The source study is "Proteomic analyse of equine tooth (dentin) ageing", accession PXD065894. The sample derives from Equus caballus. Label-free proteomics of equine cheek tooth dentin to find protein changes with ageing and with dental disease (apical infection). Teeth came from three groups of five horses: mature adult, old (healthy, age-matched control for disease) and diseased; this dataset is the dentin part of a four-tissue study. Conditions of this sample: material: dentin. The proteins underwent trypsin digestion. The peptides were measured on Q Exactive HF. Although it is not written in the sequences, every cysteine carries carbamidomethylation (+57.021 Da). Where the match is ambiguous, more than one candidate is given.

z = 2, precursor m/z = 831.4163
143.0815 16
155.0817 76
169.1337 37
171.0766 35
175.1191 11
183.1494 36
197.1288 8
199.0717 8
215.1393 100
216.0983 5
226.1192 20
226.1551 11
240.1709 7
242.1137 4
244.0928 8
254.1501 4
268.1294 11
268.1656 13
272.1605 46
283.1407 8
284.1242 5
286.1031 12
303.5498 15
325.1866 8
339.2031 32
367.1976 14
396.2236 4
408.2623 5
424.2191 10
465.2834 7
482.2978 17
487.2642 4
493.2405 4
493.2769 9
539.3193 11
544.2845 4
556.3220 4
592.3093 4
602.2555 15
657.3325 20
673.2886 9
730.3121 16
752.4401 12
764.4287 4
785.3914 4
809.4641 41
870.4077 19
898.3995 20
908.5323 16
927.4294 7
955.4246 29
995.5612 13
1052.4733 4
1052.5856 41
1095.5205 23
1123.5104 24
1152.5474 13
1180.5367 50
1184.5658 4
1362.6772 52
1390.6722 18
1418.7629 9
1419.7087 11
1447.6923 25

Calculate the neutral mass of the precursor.
Taking the proton mass 1.00728 off the m/z and then multiplying by 2 gives 1660.818 Da.

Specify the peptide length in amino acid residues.
Residue count: 19.

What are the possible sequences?
SGDRGEAGPAGPAGPIGPV
Probability correct: 0.99

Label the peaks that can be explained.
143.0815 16 none
155.0817 76 none
169.1337 37 none
171.0766 35 none
175.1191 11 none
183.1494 36 none
197.1288 8 y2-H2O
199.0717 8 none
215.1393 100 y2
216.0983 5 none
226.1192 20 int(AGP)
226.1551 11 none
240.1709 7 none
242.1137 4 none
244.0928 8 none
254.1501 4 y3-H2O
268.1294 11 none
268.1656 13 int(GPI)
272.1605 46 y3
283.1407 8 int(GPAG)
284.1242 5 none
286.1031 12 none
303.5498 15 none
325.1866 8 int(GPIG)
339.2031 32 int(AGPI)
367.1976 14 none
396.2236 4 none
408.2623 5 none
424.2191 10 none
465.2834 7 none
482.2978 17 y5
487.2642 4 none
493.2405 4 none
493.2769 9 int(PAGPIG)
539.3193 11 y6
544.2845 4 none
556.3220 4 none
592.3093 4 none
602.2555 15 b6
657.3325 20 none
673.2886 9 b7
730.3121 16 b8
752.4401 12 none
764.4287 4 y9
785.3914 4 none
809.4641 41 none
870.4077 19 a10
898.3995 20 b10
908.5323 16 none
927.4294 7 a11
955.4246 29 b11
995.5612 13 none
1052.4733 4 b12
1052.5856 41 none
1095.5205 23 a13
1123.5104 24 b13
1152.5474 13 a14
1180.5367 50 b14
1184.5658 4 none
1362.6772 52 a16
1390.6722 18 b16
1418.7629 9 none
1419.7087 11 none
1447.6923 25 b17

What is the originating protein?
Collagen type I alpha 1 chain (COL1A1, A0A9L0RB71), residues 1054 to 1072.

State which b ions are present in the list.
b6, b7, b8, b10, b11, b12, b13, b14, b16 and b17.